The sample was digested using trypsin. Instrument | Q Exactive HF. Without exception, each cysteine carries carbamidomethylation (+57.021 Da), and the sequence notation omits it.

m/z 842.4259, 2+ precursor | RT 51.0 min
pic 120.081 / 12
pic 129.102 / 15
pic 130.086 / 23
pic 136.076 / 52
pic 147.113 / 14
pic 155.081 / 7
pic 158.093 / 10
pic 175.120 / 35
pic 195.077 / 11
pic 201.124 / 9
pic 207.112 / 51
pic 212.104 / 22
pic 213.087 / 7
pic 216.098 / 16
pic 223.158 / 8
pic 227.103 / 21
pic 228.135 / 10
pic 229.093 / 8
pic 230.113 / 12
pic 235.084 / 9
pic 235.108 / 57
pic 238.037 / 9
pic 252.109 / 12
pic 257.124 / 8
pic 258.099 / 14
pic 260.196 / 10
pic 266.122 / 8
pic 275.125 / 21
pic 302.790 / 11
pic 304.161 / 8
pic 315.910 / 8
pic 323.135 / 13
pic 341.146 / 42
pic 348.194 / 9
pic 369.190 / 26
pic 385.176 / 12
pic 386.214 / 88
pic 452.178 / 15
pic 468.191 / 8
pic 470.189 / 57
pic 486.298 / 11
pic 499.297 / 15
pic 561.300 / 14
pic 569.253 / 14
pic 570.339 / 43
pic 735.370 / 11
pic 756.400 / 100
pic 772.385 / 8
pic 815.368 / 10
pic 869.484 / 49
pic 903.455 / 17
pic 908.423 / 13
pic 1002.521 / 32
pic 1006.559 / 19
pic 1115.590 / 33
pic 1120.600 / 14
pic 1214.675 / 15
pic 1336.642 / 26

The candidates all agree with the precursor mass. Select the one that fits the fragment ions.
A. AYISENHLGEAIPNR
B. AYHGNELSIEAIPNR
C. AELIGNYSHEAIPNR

AYISENHLGEAIPNR, option A.

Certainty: 0.99
What each peak is: y7 756.400 | y3 386.214 | b2 235.108 | imm. Y 136.076 | a2 207.112 | y8 869.484 | y5 570.339 | y1 175.120 | y3-NH3 369.190 | y12 1336.642 | int. PN 212.104 | y9 1006.559 | y4 499.297 | y10 1120.600 | int. NH 252.109 | b7 815.368 | y1-NH3 158.093 | b3 348.194 | int. IS 201.124